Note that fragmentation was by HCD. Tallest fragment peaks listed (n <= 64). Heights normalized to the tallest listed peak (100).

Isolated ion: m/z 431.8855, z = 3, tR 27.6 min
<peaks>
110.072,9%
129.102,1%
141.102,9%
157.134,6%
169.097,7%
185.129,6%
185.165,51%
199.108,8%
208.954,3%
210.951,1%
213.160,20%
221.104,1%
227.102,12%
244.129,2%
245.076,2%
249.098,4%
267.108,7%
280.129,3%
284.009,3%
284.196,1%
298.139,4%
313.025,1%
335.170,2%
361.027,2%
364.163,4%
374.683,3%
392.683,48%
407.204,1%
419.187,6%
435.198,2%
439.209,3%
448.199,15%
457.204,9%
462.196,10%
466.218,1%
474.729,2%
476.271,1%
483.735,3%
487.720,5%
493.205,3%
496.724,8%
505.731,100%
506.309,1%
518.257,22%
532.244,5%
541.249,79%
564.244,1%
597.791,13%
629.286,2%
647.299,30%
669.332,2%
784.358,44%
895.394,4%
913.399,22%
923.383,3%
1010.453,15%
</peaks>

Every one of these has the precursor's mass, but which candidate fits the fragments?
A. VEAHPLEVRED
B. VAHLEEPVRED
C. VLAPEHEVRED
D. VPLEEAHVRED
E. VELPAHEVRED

Answer C: VLAPEHEVRED.

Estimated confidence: 0.99
Peak annotations:
  110.072 imm. H
  141.102 int. AP-CO
  157.134 int. LA-CO
  169.097 int. AP
  185.129 int. LA
  185.165 a2
  199.108 int. PE-CO
  213.160 b2
  227.102 int. PE
  245.076 y2-H2O
  249.098 int. EH-H2O
  267.108 int. EH
  280.129 int. APE-H2O
  284.196 b3
  298.139 int. APE
  364.163 int. PEH
  392.683 y6++
  419.187 y3
  435.198 int. APEH
  448.199 y7-H2O++
  457.204 y7++
  493.205 int. PEHE
  496.724 y8-H2O++
  505.731 y8++
  518.257 y4
  532.244 y9-H2O++
  541.249 y9++
  597.791 y10++
  629.286 y5-H2O
  647.299 y5
  784.358 y6
  895.394 y7-H2O
  913.399 y7
  1010.453 y8